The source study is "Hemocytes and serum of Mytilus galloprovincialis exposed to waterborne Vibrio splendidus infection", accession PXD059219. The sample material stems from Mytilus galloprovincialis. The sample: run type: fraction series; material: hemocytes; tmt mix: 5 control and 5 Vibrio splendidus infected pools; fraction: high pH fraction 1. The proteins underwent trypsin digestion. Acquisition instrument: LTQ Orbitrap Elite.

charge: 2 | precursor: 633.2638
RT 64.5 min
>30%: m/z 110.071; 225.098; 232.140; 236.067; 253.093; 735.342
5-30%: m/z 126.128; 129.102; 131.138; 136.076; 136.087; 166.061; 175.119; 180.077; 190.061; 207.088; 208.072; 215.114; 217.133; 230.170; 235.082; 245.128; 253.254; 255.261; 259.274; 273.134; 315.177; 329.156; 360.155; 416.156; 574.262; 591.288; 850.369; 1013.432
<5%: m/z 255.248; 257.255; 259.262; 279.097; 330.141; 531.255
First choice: DHYDGSPFDGR
Confidence in the match: very strong
Modifications: none; Calculated monoisotopic mass: 1264.5109 Da; Precursor error: +1.7 ppm; Intensity explained: 74%
Annotation:
| m/z | ion |
|---|---|
| 175.12 | y(1) |
| 232.14 | y(2) |
| 591.29 | y(5) |
| 735.34 | y(7) |
| 850.37 | y(8) |
| 1013.43 | y(9) |
| 253.09 | b(2) |
| 416.16 | b(3) |
| 215.11 | y(2)-NH3 |
| 329.16 | y(3)-H2O |
| 330.14 | y(3)-NH3 |
| 574.26 | y(5)-NH3 |
| 235.08 | b(2)-H2O |
| 225.10 | a(2) |
| 217.13 | internal-PF-CO |
| 245.13 | internal-PF |
| 279.10 | internal-YD |
| 360.16 | internal-PFD |
| 110.07 | immonium H |
| 136.08 | immonium Y |